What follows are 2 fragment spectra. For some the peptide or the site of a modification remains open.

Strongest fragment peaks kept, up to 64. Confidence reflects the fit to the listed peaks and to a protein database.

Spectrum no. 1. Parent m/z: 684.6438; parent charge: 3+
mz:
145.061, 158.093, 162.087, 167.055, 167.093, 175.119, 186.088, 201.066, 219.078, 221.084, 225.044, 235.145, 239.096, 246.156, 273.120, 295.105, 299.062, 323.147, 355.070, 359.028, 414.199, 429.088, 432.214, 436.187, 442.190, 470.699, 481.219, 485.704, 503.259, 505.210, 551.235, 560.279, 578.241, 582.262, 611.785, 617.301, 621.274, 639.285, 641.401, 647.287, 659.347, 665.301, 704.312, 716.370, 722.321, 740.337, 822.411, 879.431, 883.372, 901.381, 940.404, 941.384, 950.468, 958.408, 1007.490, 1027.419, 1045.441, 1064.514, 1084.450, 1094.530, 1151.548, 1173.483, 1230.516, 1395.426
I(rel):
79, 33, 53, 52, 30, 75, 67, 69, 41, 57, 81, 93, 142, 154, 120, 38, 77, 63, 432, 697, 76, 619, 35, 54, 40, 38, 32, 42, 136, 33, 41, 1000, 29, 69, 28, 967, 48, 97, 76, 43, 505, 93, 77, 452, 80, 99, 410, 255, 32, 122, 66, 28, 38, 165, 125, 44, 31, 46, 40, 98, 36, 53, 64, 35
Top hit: M[Oxidation]VTYAGADKESGQFSW[Dioxidation]AR - speculative
Peak identities: y1 175.119 | y2 246.156 | y4 551.235 | y7 883.372 | y7++ 442.190 | y8++ 485.704 | b5 582.262 | b6 639.285 | y1-NH3 158.093 | b6-H2O 621.274 | b10-H2O 1064.514 | b11-H2O 1151.548

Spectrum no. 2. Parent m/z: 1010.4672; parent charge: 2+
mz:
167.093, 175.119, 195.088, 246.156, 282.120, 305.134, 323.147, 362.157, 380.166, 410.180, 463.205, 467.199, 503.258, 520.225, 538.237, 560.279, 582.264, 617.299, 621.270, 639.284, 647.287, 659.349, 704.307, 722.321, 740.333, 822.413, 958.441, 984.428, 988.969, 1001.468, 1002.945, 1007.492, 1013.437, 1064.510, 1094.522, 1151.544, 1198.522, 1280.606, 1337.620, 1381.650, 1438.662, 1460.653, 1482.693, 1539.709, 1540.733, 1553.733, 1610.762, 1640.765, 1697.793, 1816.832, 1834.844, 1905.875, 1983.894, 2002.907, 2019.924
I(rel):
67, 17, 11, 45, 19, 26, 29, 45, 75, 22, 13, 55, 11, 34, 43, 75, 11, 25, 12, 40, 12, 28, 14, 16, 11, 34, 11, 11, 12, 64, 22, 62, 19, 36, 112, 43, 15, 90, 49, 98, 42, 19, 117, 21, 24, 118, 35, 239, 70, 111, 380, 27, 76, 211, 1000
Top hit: NAH[Carbamidomethyl]SATTWSGQYVGGAEAR - tentative; else [Carbamidomethyl]-NAHSATTWSGQYVGGAEAR - speculative
Peak identities under the best match: y1 175.119 | y2 246.156 | y5 503.258 | y6 560.279 | y7 659.349 | y8 822.413 | y10 1007.492 | y11 1094.522 | y12 1280.606 | y13 1381.650 | y14 1482.693 | y15 1553.733 | y16 1640.765 | y17 1834.844 | y18 1905.875 | b3 380.166 | b4 467.199 | b5 538.237 | b6 639.284 | b7 740.333 | b9 1013.437 | b11 1198.522 | b13 1460.653 | y17-H2O 1816.832 | b3-H2O 362.157 | b5-H2O 520.225 | b6-H2O 621.270 | b7-H2O 722.321 | precursor-H2O++ 1001.468 | precursor 2019.924 | int. H[Carbamidomethyl]S 282.120

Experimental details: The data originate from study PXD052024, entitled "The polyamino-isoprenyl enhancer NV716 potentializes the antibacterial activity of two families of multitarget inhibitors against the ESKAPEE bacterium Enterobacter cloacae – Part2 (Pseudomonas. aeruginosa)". Species: Pseudomonas aeruginosa BWHPSA046. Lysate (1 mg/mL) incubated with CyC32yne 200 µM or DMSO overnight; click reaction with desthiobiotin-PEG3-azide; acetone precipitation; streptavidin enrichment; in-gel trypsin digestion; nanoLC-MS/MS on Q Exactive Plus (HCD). Protein cleavage by trypsin. Spectra from Q Exactive Plus. Multiply charged fragments may be listed at their singly charged m/z, since the data were charge-deconvoluted.